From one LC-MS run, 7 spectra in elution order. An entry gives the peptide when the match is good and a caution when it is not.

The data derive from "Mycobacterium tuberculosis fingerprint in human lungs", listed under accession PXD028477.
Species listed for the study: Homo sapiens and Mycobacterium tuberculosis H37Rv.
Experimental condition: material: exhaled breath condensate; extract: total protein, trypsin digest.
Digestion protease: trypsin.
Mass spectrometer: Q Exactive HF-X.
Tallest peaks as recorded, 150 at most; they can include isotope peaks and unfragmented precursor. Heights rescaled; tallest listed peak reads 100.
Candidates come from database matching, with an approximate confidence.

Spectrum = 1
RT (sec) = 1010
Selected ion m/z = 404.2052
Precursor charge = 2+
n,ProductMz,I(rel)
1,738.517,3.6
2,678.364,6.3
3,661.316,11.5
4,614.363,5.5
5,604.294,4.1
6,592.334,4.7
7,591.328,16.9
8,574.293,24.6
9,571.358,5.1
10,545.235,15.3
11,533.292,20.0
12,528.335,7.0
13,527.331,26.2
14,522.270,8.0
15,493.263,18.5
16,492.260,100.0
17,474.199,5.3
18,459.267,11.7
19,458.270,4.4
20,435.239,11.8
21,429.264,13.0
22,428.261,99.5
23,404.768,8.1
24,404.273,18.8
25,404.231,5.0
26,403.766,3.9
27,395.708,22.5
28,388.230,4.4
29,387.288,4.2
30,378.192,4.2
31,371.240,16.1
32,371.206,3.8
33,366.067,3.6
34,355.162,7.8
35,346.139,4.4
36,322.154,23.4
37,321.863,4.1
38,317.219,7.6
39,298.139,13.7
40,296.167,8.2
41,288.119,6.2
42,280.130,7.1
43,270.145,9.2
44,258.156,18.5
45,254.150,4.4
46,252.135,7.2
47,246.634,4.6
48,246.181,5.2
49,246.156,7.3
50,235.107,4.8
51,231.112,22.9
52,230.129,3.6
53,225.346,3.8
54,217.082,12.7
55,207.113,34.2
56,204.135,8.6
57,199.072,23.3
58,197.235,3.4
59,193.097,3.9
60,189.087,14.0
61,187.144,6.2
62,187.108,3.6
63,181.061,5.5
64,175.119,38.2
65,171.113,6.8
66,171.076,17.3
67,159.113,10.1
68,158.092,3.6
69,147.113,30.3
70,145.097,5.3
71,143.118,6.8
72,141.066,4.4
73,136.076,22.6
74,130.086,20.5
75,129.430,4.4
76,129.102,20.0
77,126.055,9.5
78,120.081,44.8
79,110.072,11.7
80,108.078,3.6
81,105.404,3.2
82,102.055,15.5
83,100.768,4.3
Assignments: a1 102.06, y1-NH3 158.09, y1 175.12, a2 189.09, b2-H2O 199.07, b2 217.08, y4++ 246.63, y2-CH4SO 258.16, y5++ 296.17, b3-H2O 298.14, y2 322.15, b4-H2O 355.16, y3-CH4SO 371.24, y4-CH4SO 428.26, y4-CH4SO isotope 429.26, y3 435.24, y4 492.26, y4 isotope 493.26, y5-CH4SO 527.33, y5-CH4SO isotope 528.34, y5 591.33, y5 isotope 592.33, y6-CH4SO 614.36, y6 678.36
Leading candidate: ESVGLM[Oxidation]R (95%)
Mods: oxidation on M6
Explained intensity: 47%
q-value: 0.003
Taxon: Mycobacterium tuberculosis

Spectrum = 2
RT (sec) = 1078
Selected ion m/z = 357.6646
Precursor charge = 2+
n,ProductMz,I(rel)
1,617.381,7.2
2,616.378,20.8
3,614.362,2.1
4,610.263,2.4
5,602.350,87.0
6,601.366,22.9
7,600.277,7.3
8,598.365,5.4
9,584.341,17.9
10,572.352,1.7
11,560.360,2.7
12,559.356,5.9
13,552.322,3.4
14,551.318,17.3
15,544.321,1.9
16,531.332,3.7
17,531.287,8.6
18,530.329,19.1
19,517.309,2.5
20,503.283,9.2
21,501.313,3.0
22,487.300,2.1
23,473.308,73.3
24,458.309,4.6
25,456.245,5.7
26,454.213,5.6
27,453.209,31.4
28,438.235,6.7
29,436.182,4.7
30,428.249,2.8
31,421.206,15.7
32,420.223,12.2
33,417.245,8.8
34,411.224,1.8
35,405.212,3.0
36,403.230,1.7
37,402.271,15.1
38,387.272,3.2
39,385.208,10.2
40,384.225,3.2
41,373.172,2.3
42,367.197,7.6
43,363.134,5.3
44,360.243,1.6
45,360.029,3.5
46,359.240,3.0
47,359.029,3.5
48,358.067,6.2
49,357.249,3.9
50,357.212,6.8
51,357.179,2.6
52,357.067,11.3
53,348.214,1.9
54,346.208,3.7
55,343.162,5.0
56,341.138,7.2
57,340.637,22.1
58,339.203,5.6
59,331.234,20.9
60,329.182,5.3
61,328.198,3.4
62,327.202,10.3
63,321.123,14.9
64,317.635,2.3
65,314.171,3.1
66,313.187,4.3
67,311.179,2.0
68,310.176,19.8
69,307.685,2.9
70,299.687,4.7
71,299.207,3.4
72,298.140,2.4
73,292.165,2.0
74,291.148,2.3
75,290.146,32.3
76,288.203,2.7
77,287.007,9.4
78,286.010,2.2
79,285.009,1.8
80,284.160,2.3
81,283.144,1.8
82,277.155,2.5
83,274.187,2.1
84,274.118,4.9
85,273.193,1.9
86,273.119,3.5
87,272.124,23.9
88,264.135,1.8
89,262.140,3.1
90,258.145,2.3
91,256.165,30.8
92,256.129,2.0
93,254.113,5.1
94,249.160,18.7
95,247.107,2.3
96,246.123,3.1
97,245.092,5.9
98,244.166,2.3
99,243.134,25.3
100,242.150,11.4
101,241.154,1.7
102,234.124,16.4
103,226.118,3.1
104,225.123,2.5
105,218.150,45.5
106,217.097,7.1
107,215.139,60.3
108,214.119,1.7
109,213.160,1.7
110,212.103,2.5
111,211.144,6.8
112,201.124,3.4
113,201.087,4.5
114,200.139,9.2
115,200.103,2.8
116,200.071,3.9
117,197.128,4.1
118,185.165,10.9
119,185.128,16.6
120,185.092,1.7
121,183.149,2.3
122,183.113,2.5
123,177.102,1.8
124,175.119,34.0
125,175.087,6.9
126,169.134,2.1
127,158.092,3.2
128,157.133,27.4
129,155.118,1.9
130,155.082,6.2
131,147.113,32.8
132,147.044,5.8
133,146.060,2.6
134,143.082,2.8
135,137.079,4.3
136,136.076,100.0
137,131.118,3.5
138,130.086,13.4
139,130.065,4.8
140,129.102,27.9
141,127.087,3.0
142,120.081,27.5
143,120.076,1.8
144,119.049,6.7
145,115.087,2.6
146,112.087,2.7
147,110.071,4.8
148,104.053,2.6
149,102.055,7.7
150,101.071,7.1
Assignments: none made
Leading candidate: not identified

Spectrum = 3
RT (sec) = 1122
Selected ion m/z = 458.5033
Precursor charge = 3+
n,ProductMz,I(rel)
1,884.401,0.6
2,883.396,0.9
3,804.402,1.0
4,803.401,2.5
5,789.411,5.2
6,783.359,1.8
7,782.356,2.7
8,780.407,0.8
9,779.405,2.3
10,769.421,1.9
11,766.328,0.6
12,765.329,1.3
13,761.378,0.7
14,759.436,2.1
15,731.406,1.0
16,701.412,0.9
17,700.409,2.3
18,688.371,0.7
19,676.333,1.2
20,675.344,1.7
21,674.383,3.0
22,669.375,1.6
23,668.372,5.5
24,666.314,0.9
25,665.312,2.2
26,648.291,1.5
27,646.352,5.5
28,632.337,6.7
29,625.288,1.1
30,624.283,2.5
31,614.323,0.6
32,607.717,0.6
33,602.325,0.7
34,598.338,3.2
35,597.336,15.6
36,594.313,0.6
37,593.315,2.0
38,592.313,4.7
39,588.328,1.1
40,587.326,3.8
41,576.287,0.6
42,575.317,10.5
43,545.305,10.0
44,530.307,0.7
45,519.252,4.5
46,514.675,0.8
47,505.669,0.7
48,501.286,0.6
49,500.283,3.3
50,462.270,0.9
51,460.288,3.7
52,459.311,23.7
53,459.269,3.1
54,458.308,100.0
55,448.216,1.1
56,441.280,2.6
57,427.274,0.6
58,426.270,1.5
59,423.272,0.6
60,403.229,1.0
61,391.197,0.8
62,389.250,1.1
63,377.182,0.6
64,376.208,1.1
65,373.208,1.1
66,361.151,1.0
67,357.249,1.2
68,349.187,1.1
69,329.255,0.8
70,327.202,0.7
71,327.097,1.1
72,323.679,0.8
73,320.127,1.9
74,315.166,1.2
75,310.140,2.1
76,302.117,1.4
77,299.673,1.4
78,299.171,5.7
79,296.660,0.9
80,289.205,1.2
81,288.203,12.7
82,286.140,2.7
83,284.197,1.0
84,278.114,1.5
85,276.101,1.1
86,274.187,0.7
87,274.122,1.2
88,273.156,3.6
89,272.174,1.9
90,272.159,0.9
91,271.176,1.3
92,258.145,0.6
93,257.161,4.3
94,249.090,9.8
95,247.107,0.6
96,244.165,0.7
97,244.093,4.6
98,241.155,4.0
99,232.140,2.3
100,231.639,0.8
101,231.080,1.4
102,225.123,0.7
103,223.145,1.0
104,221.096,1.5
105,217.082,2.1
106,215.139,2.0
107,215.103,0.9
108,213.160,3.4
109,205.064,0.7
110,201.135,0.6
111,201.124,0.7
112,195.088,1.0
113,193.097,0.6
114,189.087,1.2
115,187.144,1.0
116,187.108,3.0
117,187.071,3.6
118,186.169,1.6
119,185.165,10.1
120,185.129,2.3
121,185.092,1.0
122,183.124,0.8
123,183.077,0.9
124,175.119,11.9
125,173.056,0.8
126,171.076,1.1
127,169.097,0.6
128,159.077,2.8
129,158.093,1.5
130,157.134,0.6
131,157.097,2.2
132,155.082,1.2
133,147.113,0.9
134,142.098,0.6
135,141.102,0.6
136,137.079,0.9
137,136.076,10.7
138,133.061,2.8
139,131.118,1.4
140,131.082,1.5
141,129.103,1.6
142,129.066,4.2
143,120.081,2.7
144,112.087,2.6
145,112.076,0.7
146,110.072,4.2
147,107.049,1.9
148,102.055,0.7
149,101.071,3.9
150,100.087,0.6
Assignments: none made
Leading candidate: none found
Part of the spectrum fits: M[Oxidation]TAPPDLR, charge 2, m/z 458.73; its peaks: y1 175.12, b2 249.09, y2 288.20, b3 320.13, y3 403.23, y4 500.28, y5 597.34, y6 668.37, y7 769.42

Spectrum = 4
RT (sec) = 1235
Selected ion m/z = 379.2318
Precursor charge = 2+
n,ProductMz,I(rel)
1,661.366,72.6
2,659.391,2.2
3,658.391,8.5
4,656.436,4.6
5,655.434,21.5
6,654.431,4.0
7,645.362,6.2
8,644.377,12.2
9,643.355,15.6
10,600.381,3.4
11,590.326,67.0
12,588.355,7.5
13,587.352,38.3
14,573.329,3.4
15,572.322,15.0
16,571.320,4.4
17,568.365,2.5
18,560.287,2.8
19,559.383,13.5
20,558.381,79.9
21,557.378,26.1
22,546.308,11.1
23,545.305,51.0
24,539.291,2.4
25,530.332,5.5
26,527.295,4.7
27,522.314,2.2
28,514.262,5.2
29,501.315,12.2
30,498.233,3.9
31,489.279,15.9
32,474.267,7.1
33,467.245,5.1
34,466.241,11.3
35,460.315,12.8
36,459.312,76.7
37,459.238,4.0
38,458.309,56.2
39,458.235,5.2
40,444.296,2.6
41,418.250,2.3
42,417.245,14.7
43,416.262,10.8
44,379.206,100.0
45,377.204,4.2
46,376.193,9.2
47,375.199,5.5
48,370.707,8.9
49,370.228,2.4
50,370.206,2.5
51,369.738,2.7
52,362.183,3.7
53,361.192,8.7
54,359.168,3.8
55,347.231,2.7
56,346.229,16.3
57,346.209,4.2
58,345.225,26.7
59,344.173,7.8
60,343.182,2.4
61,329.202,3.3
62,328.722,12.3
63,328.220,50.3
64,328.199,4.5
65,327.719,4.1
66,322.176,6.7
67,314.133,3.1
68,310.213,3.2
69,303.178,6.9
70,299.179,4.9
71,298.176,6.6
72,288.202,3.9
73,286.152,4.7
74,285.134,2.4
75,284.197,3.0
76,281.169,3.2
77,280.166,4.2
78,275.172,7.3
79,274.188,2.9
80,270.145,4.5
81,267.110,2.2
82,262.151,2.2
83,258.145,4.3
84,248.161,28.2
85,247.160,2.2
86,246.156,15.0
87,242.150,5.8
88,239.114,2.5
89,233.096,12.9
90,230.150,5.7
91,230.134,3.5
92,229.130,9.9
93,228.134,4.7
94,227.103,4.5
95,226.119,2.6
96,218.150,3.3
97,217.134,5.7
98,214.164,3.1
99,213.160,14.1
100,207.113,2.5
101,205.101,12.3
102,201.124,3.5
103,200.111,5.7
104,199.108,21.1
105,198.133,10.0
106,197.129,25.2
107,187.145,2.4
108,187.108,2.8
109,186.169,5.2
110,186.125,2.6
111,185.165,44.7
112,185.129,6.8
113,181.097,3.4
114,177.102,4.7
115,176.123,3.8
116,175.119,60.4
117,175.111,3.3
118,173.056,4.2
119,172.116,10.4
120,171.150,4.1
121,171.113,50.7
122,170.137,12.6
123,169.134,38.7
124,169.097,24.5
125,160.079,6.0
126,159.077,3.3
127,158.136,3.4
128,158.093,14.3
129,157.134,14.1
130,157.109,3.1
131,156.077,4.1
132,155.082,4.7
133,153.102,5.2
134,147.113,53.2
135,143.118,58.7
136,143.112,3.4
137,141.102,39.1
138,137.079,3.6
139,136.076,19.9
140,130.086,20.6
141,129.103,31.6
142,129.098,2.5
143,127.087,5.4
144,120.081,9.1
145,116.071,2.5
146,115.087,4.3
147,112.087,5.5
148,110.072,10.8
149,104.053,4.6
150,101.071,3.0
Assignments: y1-H2O 129.10, y1-NH3 130.09, a2 143.12, y1 147.11, b2-H2O 153.10, b2 171.11, b2 isotope 172.12, y2-NH3 201.12, y2 218.15, b3 228.13, y3-NH3 258.15, y3 275.17, y4-H2O 328.20, y4 346.21, precursor-H2O++ 370.23, y5 417.25, y5 isotope 418.25, y6 530.33, y7 587.35, y7 isotope 588.36
Leading candidate: GLGIAAGAK (95%)
Mods: none
Explained intensity: 17%
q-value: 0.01
Taxon: Mycobacterium tuberculosis
Apparently also in the isolation window: TPVIVAR, charge 2, m/z 378.24; its peaks: y1 175.12, b2 199.11, y2 246.16, b3 298.18, y3 345.23, y4 458.31, y5 557.38, y6 654.43

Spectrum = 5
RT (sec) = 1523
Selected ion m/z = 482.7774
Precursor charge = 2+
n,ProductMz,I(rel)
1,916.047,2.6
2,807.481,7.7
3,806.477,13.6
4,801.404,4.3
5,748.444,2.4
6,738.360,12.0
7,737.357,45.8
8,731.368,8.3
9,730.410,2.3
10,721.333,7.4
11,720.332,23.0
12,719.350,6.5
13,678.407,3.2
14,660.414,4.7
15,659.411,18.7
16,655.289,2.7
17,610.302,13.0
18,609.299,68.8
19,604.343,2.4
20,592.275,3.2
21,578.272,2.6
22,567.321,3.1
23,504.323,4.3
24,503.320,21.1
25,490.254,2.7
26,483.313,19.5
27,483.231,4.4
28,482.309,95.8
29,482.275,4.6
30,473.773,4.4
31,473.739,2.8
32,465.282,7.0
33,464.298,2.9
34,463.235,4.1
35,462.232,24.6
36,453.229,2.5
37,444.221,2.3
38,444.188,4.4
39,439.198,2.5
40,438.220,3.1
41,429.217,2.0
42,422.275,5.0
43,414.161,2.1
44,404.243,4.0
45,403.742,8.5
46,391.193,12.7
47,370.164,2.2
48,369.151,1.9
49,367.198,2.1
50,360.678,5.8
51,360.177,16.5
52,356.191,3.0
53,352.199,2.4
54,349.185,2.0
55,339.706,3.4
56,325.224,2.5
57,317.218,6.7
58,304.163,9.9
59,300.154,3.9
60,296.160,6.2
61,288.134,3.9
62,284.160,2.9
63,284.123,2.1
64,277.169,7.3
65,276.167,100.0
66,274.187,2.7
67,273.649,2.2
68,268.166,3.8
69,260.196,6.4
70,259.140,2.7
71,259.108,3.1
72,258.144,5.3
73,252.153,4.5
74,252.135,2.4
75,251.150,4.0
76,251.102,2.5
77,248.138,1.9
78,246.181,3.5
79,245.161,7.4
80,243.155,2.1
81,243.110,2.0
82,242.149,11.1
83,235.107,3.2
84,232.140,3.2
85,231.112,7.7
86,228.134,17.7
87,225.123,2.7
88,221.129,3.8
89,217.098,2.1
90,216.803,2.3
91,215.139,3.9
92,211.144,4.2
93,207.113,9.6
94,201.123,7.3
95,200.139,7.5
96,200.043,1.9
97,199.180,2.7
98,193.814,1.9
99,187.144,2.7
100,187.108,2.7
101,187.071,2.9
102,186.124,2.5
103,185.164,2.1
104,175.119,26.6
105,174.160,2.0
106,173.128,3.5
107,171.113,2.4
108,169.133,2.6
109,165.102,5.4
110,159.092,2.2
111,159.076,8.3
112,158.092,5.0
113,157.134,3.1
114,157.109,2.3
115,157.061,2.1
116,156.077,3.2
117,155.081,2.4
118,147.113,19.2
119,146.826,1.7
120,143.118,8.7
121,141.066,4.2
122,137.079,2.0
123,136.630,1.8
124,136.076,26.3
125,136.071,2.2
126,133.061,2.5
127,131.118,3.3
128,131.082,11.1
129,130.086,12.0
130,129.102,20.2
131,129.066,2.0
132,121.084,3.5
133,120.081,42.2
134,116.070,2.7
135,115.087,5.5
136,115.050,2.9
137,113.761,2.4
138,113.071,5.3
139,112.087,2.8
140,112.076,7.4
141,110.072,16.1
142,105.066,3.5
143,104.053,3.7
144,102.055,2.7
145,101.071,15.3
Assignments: imm. E 102.06, y1-H2O 129.10, y1-NH3 130.09, imm. Y 136.08, imm. Y isotope 137.08, y1 147.11, a2 200.14, b2 228.13, y2 246.18, b3 391.19, b4-H2O 444.22, b4 462.23, b4 isotope 463.24, precursor-H2O++ 473.77, y4 503.32, y4 isotope 504.32, b7-NH3 801.40
Leading candidate: NIYAEKVK (35%) or something unlisted (65%)

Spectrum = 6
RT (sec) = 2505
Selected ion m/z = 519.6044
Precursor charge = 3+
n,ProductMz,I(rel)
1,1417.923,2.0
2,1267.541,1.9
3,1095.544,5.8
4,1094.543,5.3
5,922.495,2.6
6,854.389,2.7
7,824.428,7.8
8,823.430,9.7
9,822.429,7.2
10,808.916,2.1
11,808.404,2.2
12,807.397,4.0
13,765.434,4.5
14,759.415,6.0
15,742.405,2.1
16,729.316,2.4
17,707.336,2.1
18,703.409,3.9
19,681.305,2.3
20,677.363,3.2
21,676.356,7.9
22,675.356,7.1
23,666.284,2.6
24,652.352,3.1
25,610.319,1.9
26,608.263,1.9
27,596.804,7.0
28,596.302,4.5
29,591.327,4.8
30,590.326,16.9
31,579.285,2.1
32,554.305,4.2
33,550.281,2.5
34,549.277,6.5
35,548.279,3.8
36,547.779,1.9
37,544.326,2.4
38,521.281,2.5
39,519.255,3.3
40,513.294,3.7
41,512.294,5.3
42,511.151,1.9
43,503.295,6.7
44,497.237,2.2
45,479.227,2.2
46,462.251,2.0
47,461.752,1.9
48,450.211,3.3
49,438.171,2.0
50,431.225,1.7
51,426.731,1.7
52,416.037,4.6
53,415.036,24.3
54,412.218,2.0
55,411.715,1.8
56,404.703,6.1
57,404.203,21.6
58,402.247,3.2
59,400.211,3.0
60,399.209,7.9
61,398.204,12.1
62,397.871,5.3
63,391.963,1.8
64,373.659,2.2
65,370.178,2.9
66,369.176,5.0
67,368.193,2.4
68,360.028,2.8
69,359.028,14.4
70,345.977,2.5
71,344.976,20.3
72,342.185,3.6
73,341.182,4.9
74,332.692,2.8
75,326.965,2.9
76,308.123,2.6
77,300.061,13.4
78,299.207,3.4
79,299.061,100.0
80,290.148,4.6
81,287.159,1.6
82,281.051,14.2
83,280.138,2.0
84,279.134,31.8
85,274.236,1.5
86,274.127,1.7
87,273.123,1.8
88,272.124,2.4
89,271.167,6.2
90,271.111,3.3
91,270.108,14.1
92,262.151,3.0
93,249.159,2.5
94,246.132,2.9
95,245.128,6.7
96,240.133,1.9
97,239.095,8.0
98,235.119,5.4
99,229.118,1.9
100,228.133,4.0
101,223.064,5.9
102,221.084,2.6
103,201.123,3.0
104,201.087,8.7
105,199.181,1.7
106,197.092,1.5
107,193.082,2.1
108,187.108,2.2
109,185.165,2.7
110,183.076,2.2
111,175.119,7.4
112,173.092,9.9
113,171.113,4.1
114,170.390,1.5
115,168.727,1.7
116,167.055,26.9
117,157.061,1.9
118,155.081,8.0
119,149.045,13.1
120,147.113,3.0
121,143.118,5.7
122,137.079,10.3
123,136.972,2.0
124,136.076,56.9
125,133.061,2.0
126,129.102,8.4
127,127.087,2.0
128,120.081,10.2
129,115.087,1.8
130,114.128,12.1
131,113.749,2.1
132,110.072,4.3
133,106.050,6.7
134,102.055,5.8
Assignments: imm. E 102.06, y1 175.12, b2 240.13, b3 368.19, y3 402.25, b4-H2O 479.23, b4 497.24, y4 503.30, y5 590.33, y5 isotope 591.33, b5 610.32, y6 703.41, b6-H2O 707.34, b7 854.39
Leading candidate: [Gln->pyro-Glu]-QKQELDEISTNIR (90%)
Mods: cyclisation to pyroglutamate on the N-terminus
Explained intensity: 8%
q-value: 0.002
Taxon: Mycobacterium tuberculosis

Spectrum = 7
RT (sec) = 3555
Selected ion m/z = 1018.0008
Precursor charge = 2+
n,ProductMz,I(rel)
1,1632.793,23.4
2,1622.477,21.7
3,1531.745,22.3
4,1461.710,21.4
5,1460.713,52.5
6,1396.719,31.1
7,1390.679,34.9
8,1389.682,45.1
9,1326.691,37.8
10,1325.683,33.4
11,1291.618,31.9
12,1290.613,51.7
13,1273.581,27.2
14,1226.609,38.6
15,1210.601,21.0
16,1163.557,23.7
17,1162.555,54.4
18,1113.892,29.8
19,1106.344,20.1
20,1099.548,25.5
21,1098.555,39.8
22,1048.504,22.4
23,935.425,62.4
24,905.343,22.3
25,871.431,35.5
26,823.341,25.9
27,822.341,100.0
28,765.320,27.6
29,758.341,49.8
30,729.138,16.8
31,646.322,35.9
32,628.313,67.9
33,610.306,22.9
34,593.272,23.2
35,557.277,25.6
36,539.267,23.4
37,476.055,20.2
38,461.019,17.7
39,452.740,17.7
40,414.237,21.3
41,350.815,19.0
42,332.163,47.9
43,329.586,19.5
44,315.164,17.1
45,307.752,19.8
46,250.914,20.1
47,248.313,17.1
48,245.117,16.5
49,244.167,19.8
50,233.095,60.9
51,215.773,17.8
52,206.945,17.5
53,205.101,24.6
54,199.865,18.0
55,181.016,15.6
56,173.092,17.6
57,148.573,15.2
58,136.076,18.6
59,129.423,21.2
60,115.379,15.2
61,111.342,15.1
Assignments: internal-AT 173.09, a2 205.10, b2 233.10, internal-ATAA 315.16, b3 332.16, b6-H2O 557.28, y5 593.27, b7-H2O 628.31, b7 646.32, y8-CH4SO 758.34, y7 765.32, y8 822.34, y8 isotope 823.34, y9-CH4SO 871.43, y9 935.43, y10 1048.50, y11-CH4SO 1098.56, y11 1162.56, y11 isotope 1163.56, y12-CH4SO 1226.61, y12-NH3 1273.58, y12 1290.61, y12 isotope 1291.62, y13-CH4SO 1325.68, y13-CH4SO isotope 1326.69, y13 1389.68, y13 isotope 1390.68, y14-CH4SO 1396.72, y14 1460.71, y14 isotope 1461.71, y15 1531.75, y16 1632.79
Leading candidate: TMVATAAVQNLLGGDEAM[Oxidation]AR (99%)
Mods: oxidation on M18
Explained intensity: 68%
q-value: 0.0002
Taxon: Mycobacterium tuberculosis